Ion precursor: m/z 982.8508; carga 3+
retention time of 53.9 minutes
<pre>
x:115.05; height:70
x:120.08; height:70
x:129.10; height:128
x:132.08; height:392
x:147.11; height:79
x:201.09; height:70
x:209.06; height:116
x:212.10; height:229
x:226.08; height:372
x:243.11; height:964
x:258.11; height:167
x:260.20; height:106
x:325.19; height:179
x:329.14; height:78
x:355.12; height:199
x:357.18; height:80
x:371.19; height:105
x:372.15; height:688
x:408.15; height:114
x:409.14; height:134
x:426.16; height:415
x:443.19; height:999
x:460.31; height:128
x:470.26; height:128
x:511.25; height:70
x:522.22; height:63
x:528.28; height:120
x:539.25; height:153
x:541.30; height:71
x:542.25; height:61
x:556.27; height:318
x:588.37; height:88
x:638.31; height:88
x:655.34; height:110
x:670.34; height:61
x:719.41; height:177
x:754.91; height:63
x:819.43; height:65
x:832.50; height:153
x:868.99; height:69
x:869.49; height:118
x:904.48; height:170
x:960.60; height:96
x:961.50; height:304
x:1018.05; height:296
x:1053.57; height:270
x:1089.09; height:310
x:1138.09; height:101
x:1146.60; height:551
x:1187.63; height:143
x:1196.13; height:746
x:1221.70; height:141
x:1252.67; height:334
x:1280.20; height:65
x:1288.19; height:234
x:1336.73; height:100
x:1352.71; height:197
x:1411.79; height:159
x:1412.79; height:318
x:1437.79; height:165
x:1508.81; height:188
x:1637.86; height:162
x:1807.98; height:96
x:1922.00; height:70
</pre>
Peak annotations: imm(F) at 120.08 | y1-H2O at 129.10 | y1 at 147.11 | internal EA at 201.09 | b2-NH3 at 226.08 | b2 at 243.11 | internal QE at 258.11 | y2 at 260.20 | internal QEA at 329.14 | b3-NH3 at 355.12 | internal DAAL at 371.19 | b3 at 372.15 | b4-NH3 at 426.16 | b4 at 443.19 | y4 at 460.31 | a5 at 528.28 | b5-NH3 at 539.25 | b5 at 556.27 | y5 at 588.37 | b6-NH3 at 638.31 | b6 at 655.34 | y6 at 719.41 | y13²⁺ at 754.91 | y14²⁺ at 819.43 | y7 at 832.50 | y16²⁺ at 904.48 | y8 at 960.60 | y17²⁺ at 961.50 | y18²⁺ at 1018.05 | y19²⁺ at 1053.57 | y20²⁺ at 1089.09 | y21-NH3²⁺ at 1138.09 | y21²⁺ at 1146.60 | y22-NH3²⁺ at 1187.63 | y22²⁺ at 1196.13 | y10 at 1221.70 | y23²⁺ at 1252.67 | y24²⁺ at 1288.19 | y11 at 1336.73 | y25²⁺ at 1352.71 | y12 at 1437.79 | y13 at 1508.81 | y14 at 1637.86 | y16 at 1807.98 | y17 at 1922.00
Plausible peptides:
1. NQEAIVDAALNGLEATDNFKLMQSLIK (prob. 99%)
Chemical formula: C128H212N34O43S
Monoisotopic mass: 2945.5168 Da
Matched intensity: 81%
Protein match: Uncharacterized protein (Amuc_0326, B2UMW0)
Residues: 18-44
Neutral mass: 2945.531 Da
Stretches of unproven order: N1-Q2, G12-L13, N18-F19, S24-L25

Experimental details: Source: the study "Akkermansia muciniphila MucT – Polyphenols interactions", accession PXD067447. Biological source: Akkermansia muciniphila ATCC BAA-835. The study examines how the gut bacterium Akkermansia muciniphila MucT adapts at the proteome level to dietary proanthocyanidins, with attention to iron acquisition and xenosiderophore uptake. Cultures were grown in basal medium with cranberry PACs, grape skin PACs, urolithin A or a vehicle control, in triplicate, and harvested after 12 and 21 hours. Experimental condition: strain: MucT (ATCC BAA-835); material: cells; medium: basal medium; treatment: vehicle control; time: 21 h. The peptides result from digestion with trypsin. The instrument was Orbitrap Exploris 480, and the fragmentation method was HCD.